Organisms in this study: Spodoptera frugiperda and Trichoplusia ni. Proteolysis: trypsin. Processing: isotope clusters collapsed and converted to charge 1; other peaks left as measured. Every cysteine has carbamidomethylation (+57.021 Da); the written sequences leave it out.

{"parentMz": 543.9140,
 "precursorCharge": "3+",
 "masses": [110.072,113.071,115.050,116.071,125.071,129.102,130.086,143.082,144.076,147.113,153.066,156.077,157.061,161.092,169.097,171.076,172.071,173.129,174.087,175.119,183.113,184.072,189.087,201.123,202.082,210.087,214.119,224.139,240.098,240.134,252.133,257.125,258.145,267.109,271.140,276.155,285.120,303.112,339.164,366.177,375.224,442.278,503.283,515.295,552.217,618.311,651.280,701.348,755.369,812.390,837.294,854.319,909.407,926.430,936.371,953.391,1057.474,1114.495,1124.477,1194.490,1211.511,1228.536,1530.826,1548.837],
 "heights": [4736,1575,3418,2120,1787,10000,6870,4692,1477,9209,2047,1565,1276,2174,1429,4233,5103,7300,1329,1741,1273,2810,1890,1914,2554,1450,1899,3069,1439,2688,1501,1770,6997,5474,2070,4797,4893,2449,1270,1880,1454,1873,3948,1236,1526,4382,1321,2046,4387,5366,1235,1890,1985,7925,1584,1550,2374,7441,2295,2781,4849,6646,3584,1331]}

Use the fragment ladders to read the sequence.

With m/z 543.9140 and charge 3+, the precursor has a neutral mass of 1628.720 Da.

y series, read from the C-terminus, beginning at water plus a proton (19.018):
y1 147.113: +128.095 = K
y2 276.155: +129.042 = E
y3 375.224: +99.069 = V
y? 503.283: +128.059 = a mass that would fit Q, or A + G
y? 618.311: +115.028 = D
y? 755.369: +137.058 = H
y? 812.390: +57.021 = G
y? 926.430: +114.040 = N
y? 1057.474: +131.044 = M
y? 1114.495: +57.021 = G
y? 1228.536: +114.041 = N
Difference between MH+ and the last y ion: 401.19 = a gap of unknown composition

Series: b; read from: N-terminus; start: a proton (1.007):
b? 115.050: +114.043 = a gap consistent with N, or G + G
b? 202.082: +87.032 = S

b 202.082 plus y 1228.536 differs from the neutral mass plus two protons by 200.12 = a mass that would fit L/I + S, or T + V

Sequence with mass gaps: <gap 114.043>S<gap 200.12>NGMNGHD<gap 128.059>VEK.

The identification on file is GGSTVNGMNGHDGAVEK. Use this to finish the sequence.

114.043 = GG (calculated 114.043)
200.12 = TV (calculated 200.116)
128.059 = GA (calculated 128.059)
Total: 1628.721 Da calculated, 1628.720 Da from the precursor.

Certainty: confident
Peak annotations: [(110.072, "immonium H"), (115.050, "b2"), (129.102, "y1-H2O"), (130.086, "y1-NH3"), (144.076, "internal NG-CO"), (147.113, "y1"), (161.092, "internal ST-CO"), (171.076, "internal ST-H2O"), (172.071, "internal NG"), (173.129, "internal TV-CO"), (174.087, "a3"), (183.113, "internal TV-H2O"), (184.072, "b3-H2O"), (189.087, "internal ST"), (201.123, "internal TV"), (202.082, "b3"), (214.119, "internal VN"), (258.145, "y2-H2O"), (271.140, "internal VNG"), (276.155, "y2"), (285.120, "b4-H2O"), (303.112, "internal NGM"), (375.224, "y3"), (503.283, "y5"), (618.311, "y6"), (755.369, "y7"), (812.390, "y8"), (909.407, "y9-NH3"), (926.430, "y9"), (1057.474, "y10"), (1114.495, "y11"), (1211.511, "y12-NH3"), (1228.536, "y12")]